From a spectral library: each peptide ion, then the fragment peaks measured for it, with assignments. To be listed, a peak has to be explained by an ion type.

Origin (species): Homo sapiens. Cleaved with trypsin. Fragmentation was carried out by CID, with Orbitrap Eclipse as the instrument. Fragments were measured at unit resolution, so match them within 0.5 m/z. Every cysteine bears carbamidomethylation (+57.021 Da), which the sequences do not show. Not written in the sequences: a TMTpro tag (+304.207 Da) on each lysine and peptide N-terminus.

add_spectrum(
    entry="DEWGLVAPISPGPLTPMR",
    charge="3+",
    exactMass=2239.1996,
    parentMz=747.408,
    peak_mz=[403.2, 434.7, 453.4, 478.4, 502.8, 538.3, 583.5, 586.8, 618.9, 634.4, 643.6, 668.5, 686.8, 714.5, 771.5, 792.4, 868.5, 869.5, 905.5, 919.5, 955.5, 956.5, 1004.6, 1005.6, 1075.6, 1076.5, 1165.7, 1166.7, 1236.7, 1285.7, 1372.9],
    relInt=[17, 11, 18, 18, 85, 77, 100, 8, 44, 8, 13, 9, 25, 7, 7, 15, 50, 16, 29, 13, 24, 9, 29, 9, 80, 28, 74, 22, 10, 6, 8],
    ion=["y3", "y8^2", "b5^2", "y9^2", "b6^2", "b7^2", "y11^2", "b8^2", "y12^2", "b9-18^2", "b9^2", "y13^2", "b10^2", "y6", "y7", "b4", "y8", "y8+i", "b5", "b15^2", "y9", "y9+i", "b6", "b6+i", "b7", "b7+i", "y11", "y11+i", "y12", "b9", "b10"]
)
ID confidence: 0.99

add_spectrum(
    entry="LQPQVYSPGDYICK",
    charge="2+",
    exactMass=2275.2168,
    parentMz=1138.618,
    peak_mz=[418.3, 451.3, 518.3, 546.4, 547.3, 611.4, 724.4, 771.5, 842.6, 865.9, 870.5, 871.5, 887.5, 888.5, 921.2, 1002.6, 1005.6, 1033.6, 1034.6, 1059.6, 1092.6, 1102.7, 1120.6, 1121.6, 1156.6, 1157.6, 1243.7, 1244.6, 1388.8, 1389.8, 1390.7, 1406.7, 1407.8, 1505.8, 1506.7, 1552.8, 1665.9, 1667.0, 1712.9, 1730.9, 1731.9, 1825.8, 1840.9, 1841.9, 1843.0, 1859.0],
    relInt=[19, 8, 4, 72, 6, 30, 9, 17, 10, 9, 40, 8, 53, 8, 11, 5, 5, 58, 9, 6, 6, 19, 61, 10, 70, 17, 60, 13, 5, 39, 14, 61, 12, 15, 7, 8, 12, 4, 4, 100, 31, 8, 5, 14, 7, 9],
    ion=["b1", "y1", "a2", "b2", "b2+i", "y2", "y3", "b4", "a5", "y12^2", "b5", "b5+i", "y4", "y4+i", "y13-18^2", "y5", "a6", "b6", "b6+i", "y6", "a7", "b7-18", "b7", "b7+i", "y7", "y7+i", "y8", "y8+i", "y9-18", "b10", "b10+i", "y9", "y9+i", "y10", "y10+i", "b11", "b12", "b12+i", "y12-18", "y12", "y12+i", "b13", "y13-18", "y13-17", "y13-17+i", "y13"]
)
ID confidence: 0.99

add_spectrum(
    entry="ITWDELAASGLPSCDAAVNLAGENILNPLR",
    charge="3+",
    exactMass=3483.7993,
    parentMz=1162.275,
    peak_mz=[385.3, 499.3, 567.4, 603.0, 612.4, 820.5, 839.6, 949.5, 968.6, 1004.3, 1012.5, 1025.6, 1026.6, 1062.5, 1063.5, 1081.8, 1096.7, 1133.6, 1134.7, 1141.4, 1195.3, 1204.7, 1205.6, 1230.9, 1291.7, 1292.8, 1323.8, 1324.8, 1422.8, 1423.8, 1437.5, 1461.8, 1462.8, 1494.0, 1551.0, 1656.1],
    relInt=[17, 21, 11, 13, 11, 9, 16, 14, 6, 7, 29, 34, 18, 13, 10, 16, 19, 22, 9, 7, 32, 25, 13, 13, 18, 7, 37, 27, 12, 8, 47, 100, 58, 33, 20, 8],
    ion=["y3", "y4", "b7^2", "b8^2", "y5", "b4", "y7", "b5", "y8", "y19-17^2", "y19^2", "y9", "y9+i", "b6", "b6+i", "b18^2", "y10", "b7", "b7+i", "y22^2", "b20^2", "b8", "b8+i", "b21^2", "b9", "b9+i", "y12", "y12+i", "y13", "y13+i", "b25^2", "b11", "b11+i", "b26^2 or y14", "b27^2", "b29^2"]
)
ID confidence: 0.99